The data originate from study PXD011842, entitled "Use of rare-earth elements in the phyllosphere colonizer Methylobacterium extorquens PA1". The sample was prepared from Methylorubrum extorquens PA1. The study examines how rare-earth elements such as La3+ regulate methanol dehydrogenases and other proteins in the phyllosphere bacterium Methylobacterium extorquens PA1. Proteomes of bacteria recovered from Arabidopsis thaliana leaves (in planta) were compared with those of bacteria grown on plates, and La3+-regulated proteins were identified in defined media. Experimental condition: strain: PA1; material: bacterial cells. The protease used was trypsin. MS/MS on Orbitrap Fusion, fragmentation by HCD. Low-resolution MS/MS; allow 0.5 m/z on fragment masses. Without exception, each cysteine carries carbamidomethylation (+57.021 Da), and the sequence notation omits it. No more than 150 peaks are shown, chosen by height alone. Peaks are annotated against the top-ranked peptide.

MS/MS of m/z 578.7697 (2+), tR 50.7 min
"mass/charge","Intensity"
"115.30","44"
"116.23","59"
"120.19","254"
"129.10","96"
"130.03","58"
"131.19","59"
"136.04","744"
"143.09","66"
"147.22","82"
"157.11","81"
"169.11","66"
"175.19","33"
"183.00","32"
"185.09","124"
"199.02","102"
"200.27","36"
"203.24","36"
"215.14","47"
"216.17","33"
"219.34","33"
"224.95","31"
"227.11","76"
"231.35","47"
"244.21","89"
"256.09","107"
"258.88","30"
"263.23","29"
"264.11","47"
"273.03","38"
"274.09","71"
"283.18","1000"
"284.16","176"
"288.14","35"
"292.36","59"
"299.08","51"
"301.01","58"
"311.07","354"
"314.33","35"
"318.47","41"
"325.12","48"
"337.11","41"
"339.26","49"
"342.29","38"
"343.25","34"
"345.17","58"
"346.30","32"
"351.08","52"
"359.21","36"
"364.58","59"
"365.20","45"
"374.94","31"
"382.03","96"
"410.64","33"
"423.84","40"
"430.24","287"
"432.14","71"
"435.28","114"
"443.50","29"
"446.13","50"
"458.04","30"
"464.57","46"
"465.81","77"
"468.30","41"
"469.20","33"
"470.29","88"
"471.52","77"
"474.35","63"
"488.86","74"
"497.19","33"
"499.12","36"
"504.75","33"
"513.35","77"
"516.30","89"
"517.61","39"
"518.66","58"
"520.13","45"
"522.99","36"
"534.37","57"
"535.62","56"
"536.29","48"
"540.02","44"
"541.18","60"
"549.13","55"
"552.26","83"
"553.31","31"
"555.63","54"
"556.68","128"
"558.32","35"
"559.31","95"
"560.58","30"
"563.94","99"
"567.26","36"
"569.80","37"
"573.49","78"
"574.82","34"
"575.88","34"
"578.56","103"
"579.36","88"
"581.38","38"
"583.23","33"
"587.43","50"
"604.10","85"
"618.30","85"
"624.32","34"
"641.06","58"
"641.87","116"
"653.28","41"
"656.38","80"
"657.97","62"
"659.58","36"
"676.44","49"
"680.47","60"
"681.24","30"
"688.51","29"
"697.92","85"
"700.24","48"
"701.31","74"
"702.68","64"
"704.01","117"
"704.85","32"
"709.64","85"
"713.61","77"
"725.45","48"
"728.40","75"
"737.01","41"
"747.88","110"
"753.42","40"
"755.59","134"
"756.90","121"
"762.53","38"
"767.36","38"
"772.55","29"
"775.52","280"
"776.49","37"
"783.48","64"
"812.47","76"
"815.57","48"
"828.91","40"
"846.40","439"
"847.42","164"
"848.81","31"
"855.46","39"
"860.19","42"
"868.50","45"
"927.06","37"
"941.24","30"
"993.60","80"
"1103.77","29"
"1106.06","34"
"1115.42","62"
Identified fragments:
- imm(F), 120.19
- y1-H2O, 129.10
- y1, 147.22
- a2, 283.18
- b2, 311.07
- b3, 382.03
- y3, 430.24
- y4, 559.31
- y7, 846.40
- y7 isotope, 847.42
Best match: YFASEEPWK (confidence 99%)
Formula: C56H73N11O16
Monoisotopic mass: 1155.5237 Da
Precursor error: +1.0 ppm
Bond coverage: 5 of 8
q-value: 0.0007
Taxon: Methylorubrum extorquens
Neutral mass: 1155.525 Da
Order taken from the database: Y1-F2, S4-E5, P7-W8